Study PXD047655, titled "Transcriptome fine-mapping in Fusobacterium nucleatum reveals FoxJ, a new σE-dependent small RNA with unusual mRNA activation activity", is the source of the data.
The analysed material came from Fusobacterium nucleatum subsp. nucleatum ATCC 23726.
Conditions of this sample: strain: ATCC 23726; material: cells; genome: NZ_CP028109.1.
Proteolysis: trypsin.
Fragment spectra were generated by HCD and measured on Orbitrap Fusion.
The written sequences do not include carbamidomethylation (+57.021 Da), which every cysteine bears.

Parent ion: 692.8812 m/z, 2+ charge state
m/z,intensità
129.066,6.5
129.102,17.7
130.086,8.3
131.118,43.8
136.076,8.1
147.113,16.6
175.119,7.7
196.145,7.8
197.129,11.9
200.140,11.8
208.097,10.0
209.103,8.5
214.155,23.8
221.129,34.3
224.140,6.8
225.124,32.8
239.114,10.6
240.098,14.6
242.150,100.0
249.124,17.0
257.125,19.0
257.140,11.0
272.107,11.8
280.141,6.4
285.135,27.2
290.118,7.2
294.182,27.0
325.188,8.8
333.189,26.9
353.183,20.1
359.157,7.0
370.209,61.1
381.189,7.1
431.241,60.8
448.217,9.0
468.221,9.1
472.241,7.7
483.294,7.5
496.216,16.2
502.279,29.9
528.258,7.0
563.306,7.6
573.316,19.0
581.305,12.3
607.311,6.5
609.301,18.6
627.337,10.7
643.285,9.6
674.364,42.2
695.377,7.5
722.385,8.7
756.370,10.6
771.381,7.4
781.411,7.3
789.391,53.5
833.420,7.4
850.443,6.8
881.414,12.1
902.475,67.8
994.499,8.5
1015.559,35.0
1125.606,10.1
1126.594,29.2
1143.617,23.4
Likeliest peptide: IQQIIDTAAHFK [very high, 99%]
PTMs: none
Calculated monoisotopic mass: 1383.7510 Da
Explained intensity: 67%
Bonds covered: 10 of 11
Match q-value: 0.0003
Taxon: Fusobacterium nucleatum
Identified fragments: {"129.102": "y1-H2O", "130.086": "y1-NH3", "147.113": "y1", "209.103": "AH internal", "214.155": "a2", "224.140": "b2-H2O", "225.124": "b2-NH3", "242.150": "b2", "257.125": "QQ internal", "257.140": "HF-CO internal", "280.141": "AAH internal", "285.135": "HF internal", "294.182": "y2", "353.183": "b3-NH3", "359.157": "DTAA internal", "370.209": "b3", "381.189": "TAAH internal", "431.241": "y3", "483.294": "b4", "502.279": "y4", "563.306": "y10-H2O++", "573.316": "y5", "627.337": "y11-H2O++", "674.364": "y6", "771.381": "y7-H2O", "789.391": "y7", "902.475": "y8", "1015.559": "y9", "1125.606": "y10-H2O", "1126.594": "y10-NH3", "1143.617": "y10"}